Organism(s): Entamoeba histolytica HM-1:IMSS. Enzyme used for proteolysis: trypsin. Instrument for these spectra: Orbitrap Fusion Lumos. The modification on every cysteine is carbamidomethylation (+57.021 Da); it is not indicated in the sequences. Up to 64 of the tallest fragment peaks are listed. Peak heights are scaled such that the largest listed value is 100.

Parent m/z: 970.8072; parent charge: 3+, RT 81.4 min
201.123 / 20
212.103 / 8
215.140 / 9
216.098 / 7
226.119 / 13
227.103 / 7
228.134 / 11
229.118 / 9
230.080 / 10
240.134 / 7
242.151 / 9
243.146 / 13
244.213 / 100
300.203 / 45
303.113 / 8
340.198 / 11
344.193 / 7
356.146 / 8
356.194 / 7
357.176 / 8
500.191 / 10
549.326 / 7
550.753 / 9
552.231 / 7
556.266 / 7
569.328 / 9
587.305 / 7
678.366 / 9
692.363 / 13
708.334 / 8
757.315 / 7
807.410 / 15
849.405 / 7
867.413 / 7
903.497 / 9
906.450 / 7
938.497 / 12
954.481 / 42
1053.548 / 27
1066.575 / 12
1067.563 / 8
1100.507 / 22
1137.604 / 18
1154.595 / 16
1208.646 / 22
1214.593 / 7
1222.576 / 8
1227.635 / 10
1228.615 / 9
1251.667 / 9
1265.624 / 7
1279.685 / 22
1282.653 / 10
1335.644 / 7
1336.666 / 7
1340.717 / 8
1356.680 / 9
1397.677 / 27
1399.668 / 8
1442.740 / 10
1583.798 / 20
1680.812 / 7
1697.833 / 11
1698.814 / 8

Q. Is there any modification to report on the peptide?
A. No, none to report.

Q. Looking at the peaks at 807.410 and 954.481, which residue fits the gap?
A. Gap 147.071: phenylalanine (F), residue mass 147.068.

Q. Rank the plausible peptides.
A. {"NKTPEEVCAAINSVDQTVFEETSTIK": 0.99}

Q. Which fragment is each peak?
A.
b2-NH3+	226.12
b2+	243.15
int(CAA)	303.11
b3+	344.19
int(PEE)	356.15
y5+	549.33
b10++	550.75
y6+	678.37
y7+	807.41
y15++	849.41
y8+	954.48
y9+	1053.55
b10+	1100.51
y10+	1154.60
y11-NH3+	1265.62
y11+	1282.65
y12+	1397.68
y14+	1583.80
y15-NH3+	1680.81
y15+	1697.83
Probably co-isolated: LGLTNYAAAYCTGLLLAR (2+), giving y9+ 1066.58, y10+ 1137.60, y11+ 1208.65, y12+ 1279.69, y13+ 1442.74